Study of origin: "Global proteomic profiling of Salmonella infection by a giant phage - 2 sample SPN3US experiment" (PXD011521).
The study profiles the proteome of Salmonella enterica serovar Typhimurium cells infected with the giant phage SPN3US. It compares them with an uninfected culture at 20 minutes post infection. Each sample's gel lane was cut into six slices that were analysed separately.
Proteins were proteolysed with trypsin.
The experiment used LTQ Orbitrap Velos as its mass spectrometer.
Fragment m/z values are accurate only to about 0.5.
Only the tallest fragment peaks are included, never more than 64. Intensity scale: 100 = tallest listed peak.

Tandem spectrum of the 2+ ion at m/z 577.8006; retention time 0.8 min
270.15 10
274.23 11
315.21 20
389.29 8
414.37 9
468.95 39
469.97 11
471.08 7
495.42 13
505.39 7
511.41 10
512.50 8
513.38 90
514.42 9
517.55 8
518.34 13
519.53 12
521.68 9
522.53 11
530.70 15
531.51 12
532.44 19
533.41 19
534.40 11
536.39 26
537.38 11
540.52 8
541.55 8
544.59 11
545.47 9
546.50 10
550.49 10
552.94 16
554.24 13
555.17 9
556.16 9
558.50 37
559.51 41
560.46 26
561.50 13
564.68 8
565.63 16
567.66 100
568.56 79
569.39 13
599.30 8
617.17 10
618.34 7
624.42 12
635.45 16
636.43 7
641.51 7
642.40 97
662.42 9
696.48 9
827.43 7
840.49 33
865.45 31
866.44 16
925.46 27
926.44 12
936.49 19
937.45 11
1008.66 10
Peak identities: {"315.21": "y3", "642.40": "y6", "827.43": "y8", "840.49": "b8", "1008.66": "b10", "624.42": "b6-H2O", "414.37": "a4", "513.38": "y5 or b5"}
Putative peptide: LTLNAEPTPAQ, confident, 99%
PTMs: none
Chemical formula: C50H83N13O18
Precursor mass error: -9.7 ppm
Share of listed intensity explained: 23%
Cleavages seen: 4 of 10
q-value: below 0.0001
Residues whose order the peaks leave open: L1-L3, N4-A5, E6-T8, P9-A10